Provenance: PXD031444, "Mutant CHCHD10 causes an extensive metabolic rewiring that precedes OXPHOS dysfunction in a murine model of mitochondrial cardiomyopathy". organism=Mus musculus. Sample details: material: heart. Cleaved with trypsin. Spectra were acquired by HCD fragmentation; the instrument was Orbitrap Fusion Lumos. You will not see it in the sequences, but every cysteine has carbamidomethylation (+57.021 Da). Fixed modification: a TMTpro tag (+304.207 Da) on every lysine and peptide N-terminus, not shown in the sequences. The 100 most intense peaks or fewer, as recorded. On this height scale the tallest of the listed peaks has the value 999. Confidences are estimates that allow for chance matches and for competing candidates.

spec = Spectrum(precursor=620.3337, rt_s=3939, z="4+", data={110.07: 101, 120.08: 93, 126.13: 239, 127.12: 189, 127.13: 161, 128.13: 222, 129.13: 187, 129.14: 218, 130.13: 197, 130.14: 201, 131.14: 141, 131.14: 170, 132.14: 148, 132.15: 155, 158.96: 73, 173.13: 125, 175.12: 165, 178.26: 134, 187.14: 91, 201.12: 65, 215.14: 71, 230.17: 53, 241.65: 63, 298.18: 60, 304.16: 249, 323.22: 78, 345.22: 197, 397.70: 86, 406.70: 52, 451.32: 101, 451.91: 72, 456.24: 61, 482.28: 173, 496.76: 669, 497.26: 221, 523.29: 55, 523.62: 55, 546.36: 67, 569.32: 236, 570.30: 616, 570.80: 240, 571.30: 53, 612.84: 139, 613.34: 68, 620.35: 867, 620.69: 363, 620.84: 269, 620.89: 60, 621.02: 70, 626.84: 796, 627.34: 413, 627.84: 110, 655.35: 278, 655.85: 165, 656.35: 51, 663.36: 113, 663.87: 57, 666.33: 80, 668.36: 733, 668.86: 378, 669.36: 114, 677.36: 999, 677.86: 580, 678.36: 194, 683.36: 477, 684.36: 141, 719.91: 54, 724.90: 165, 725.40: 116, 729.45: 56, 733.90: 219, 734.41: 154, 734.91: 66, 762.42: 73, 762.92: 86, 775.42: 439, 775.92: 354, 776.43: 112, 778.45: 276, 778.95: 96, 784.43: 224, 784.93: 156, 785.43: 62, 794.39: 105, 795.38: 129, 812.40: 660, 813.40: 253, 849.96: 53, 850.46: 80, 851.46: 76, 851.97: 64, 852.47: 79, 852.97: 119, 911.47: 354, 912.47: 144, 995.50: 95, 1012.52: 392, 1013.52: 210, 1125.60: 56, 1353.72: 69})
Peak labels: b(9)²⁺ = 677.36, b(8)²⁺ = 626.84, b(9)-H2O²⁺ = 668.36, b(6)²⁺ = 496.76, y(7) = 812.40, b(7)²⁺ = 570.30, b(9)²⁺ 13C = 677.86, y(6) = 683.36, b(11)-H2O²⁺ = 775.42, b(8)²⁺ 13C = 627.34, y(9) = 1012.52, b(9)-H2O²⁺ 13C = 668.86, b(11)-H2O²⁺ 13C = 775.92, y(8) = 911.47, y(7) 13C = 813.40, b(7)²⁺ 13C = 570.80, reporter ion = 126.13, y(5) = 569.32, b(11)²⁺ = 784.43, reporter ion = 128.13, b(6)²⁺ 13C = 497.26, b(10)²⁺ = 733.90, reporter ion = 129.14, y(9) 13C = 1013.52, reporter ion = 130.14, y(3) = 345.22, reporter ion = 130.13, b(9)²⁺ 13C2 = 678.36, reporter ion = 127.12, reporter ion = 129.13, y(4) = 482.28, reporter ion = 131.14, b(10)-H2O²⁺ = 724.90, y(1) = 175.12, reporter ion = 127.13, b(11)²⁺ 13C = 784.93, reporter ion = 132.15, b(10)²⁺ 13C = 734.41, reporter ion = 132.14, y(8) 13C = 912.47, reporter ion = 131.14, y(6) 13C = 684.36, y(7)-NH3 = 795.38, TV-CO internal = 173.13, b(10)-H2O²⁺ 13C = 725.40, b(9)-H2O²⁺ 13C2 = 669.36, b(11)-H2O²⁺ 13C2 = 776.43, b(8)²⁺ 13C2 = 627.84, y(7)-H2O = 794.39, H immonium = 110.07, y(9)-NH3 = 995.50, F immonium = 120.08, LT-CO internal = 187.14, y(7)-H2O²⁺ = 397.70, y(6)-NH3 = 666.33, LT internal = 215.14, b(9) = 1353.72, b(10)²⁺ 13C2 = 734.91, TV internal = 201.12, y(4)²⁺ = 241.65, b(11)²⁺ 13C2 = 785.43, y(8)²⁺ = 456.24, y(10) = 1125.60, b(7)²⁺ 13C2 = 571.30, y(7)²⁺ = 406.70
Rank 1: MRPSTDFLTITVENSHGLR (confidence 99%)
PTMs: only the fixed ones
Molecular formula: C101[13C]7H177N29[15N]2O33S
Precursor mass error: +1.4 ppm
Explained intensity: 77%
Bonds covered: 12 of 18
Residues whose order the peaks leave open: M1-D6, G17-L18